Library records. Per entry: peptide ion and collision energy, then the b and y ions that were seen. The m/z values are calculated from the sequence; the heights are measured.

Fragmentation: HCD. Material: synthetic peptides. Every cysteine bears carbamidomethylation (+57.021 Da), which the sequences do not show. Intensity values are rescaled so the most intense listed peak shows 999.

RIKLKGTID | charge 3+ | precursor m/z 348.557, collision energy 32
```text
134.045/999 = y1
270.192/160 = b2
320.237/220 = b5 2+
348.748/140 = b6 2+
398.287/230 = b3
399.271/410 = b7 2+
455.813/70 = b8 2+
511.371/180 = b4
533.293/40 = y5
639.466/260 = b5
696.488/100 = b6
797.536/70 = b7
```

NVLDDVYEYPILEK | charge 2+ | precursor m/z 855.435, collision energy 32
```text
147.113/80 = y1
214.119/859 = b2
276.155/100 = y2
327.203/240 = b3
389.239/270 = y3
442.230/50 = b4
502.324/30 = y4
557.257/110 = b5
599.376/999 = y5
656.325/50 = b6
762.440/400 = y6
891.482/210 = y7
1054.546/470 = y8
1153.614/100 = y9
1268.641/120 = y10
1383.668/250 = y11
1496.752/230 = y12
```

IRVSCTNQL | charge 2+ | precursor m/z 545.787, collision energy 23
```text
132.102/70 = y1
260.160/170 = y2
270.192/140 = b2
359.189/20 = b6 2+
369.261/60 = b3
374.203/50 = y3
416.211/250 = b7 2+
456.293/110 = b4
475.251/40 = y4
480.240/999 = b8 2+
616.324/210 = b5
635.282/30 = y5
717.371/280 = b6
722.314/10 = y6
821.382/50 = y7
831.414/539 = b7
959.473/230 = b8
977.483/30 = y8
```

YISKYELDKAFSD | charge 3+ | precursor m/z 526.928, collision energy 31
```text
134.045/270 = y1
221.077/380 = y2
277.155/230 = b2
364.187/20 = b3
368.145/70 = y3
439.182/20 = y4
492.282/70 = b4
567.277/160 = y5
606.319/40 = b10 2+
608.298/180 = y10 2+
651.814/999 = y11 2+
655.345/30 = b5
682.304/280 = y6
708.356/310 = y12 2+
784.388/70 = b6
795.388/210 = y7
924.431/160 = y8
1012.499/20 = b8
1087.494/300 = y9
```

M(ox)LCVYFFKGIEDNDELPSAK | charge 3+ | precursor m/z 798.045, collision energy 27
```text
147.113/191 = y1
218.150/59 = y2
261.127/661 = b2
402.235/808 = y4
421.157/529 = b3
515.319/176 = y5
520.226/176 = b4
559.254/88 = y10 2+
581.775/73 = b9 2+
644.361/191 = y6
708.354/309 = y13 2+
760.352/103 = b12 2+
781.888/264 = y14 2+
855.423/279 = y15 2+
873.431/147 = y8
936.954/838 = y16 2+
986.489/617 = y17 2+
988.458/250 = y9
1066.504/999 = y18 2+
1117.501/338 = y10
1123.511/147 = b19 2+
1287.606/367 = y12
1415.701/88 = y13
```

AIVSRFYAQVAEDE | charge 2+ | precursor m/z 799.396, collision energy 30
```text
148.060/190 = y1
185.128/230 = b2
263.087/719 = y2
392.130/110 = y3
454.753/50 = b8 2+
463.167/190 = y4
518.782/330 = b9 2+
527.330/130 = b5
562.235/100 = y5
568.317/110 = b10 2+
674.398/100 = b6
837.462/320 = b7
908.499/330 = b8
1036.557/999 = b9
1135.626/559 = b10
1206.663/420 = b11
1314.596/70 = y11
1335.706/200 = b12
1413.664/90 = y12
```

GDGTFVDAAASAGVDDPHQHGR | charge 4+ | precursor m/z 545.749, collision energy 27
```text
173.056/90 = b2
175.119/40 = y1
317.662/30 = y5 2+
331.125/30 = b4
366.188/619 = y6 2+
369.199/80 = y3
373.176/20 = y10 3+
423.702/90 = y7 2+
481.215/230 = y8 2+
497.258/40 = y4
530.750/140 = y9 2+
559.260/999 = y10 2+
594.779/420 = y11 2+
617.291/20 = y18 3+
634.317/40 = y5
638.295/559 = y12 2+
673.813/260 = y13 2+
709.332/160 = y14 2+
731.370/200 = y6
744.851/130 = y15 2+
763.326/30 = b8
802.364/150 = y16 2+
834.363/100 = b9
851.898/30 = y17 2+
961.423/40 = y8
```

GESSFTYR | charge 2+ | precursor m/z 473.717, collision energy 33
```text
175.119/130 = y1
187.071/360 = b2
274.103/40 = b3
293.653/20 = y4 2+
338.182/120 = y2
439.230/380 = y3
586.298/440 = y4
673.330/350 = y5
760.362/999 = y6
```

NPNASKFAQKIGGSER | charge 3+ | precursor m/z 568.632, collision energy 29
```text
175.119/78 = y1
212.103/219 = b2
309.664/47 = y6 2+
326.146/47 = b3
373.711/140 = y7 2+
397.183/62 = b4
437.741/16 = y8 2+
448.215/109 = y4
473.259/78 = y9 2+
505.237/999 = y5
543.788/94 = b10 2+
546.793/234 = y10 2+
600.330/109 = b11 2+
610.841/78 = y11 2+
618.321/718 = y6
654.357/312 = y12 2+
689.875/453 = y13 2+
746.416/172 = y7
746.897/484 = y14 2+
795.423/109 = y15 2+
830.416/31 = b8
874.474/47 = y8
945.511/31 = y9
958.474/47 = b9
1092.580/31 = y10
```

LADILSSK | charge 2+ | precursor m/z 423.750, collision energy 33
```text
147.113/649 = y1
185.128/350 = b2
234.145/430 = y2
300.155/490 = b3
321.177/979 = y3
413.239/100 = b4
434.261/589 = y4
547.345/350 = y5
662.372/949 = y6
733.409/999 = y7
```

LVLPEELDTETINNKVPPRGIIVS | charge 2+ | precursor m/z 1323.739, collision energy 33
```text
213.160/220 = b2
326.244/30 = b3
681.382/50 = b6
741.462/30 = y7
838.515/999 = y8
869.497/30 = y16 2+
909.493/20 = b8
937.583/90 = y9
1048.073/30 = y19 2+
1065.678/40 = y10
1108.600/20 = b20 2+
1139.583/20 = b10
1161.121/290 = y21 2+
1179.721/50 = y11
1217.663/90 = y22 2+
1293.764/90 = y12
1406.848/40 = y13
1507.896/60 = y14
1636.938/30 = y15
1737.986/40 = y16
1808.964/50 = b16
1853.013/30 = y17
```

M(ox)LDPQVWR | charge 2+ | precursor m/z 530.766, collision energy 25
```text
175.119/70 = y1
261.127/470 = b2
343.193/100 = y5 2+
361.198/190 = y2
376.154/360 = b3
400.706/30 = y6 2+
460.267/50 = y3
588.325/30 = y4
601.265/20 = b5
685.378/999 = y5
700.333/60 = b6
800.405/490 = y6
886.413/10 = b7
913.489/60 = y7
```

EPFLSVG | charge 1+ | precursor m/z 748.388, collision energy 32
```text
175.108/280 = y2
227.103/413 = b2
262.140/146 = y3
374.171/999 = b3
375.224/120 = y4
487.255/653 = b4
574.287/413 = b5
619.345/133 = y6
673.356/93 = b6
```

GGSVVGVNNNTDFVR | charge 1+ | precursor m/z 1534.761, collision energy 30
```text
175.119/160 = y1
274.187/30 = y2
421.256/999 = y3
457.241/10 = b6
536.283/90 = y4
556.309/20 = b7
637.330/40 = y5
751.373/40 = y6
865.416/50 = y7
898.438/20 = b10
979.459/40 = y8
1078.528/20 = y9
1114.512/30 = b12
1135.549/40 = y10
1234.617/20 = y11
1333.686/20 = y12
1360.649/30 = b14
1420.718/30 = y13
1477.739/10 = y14
```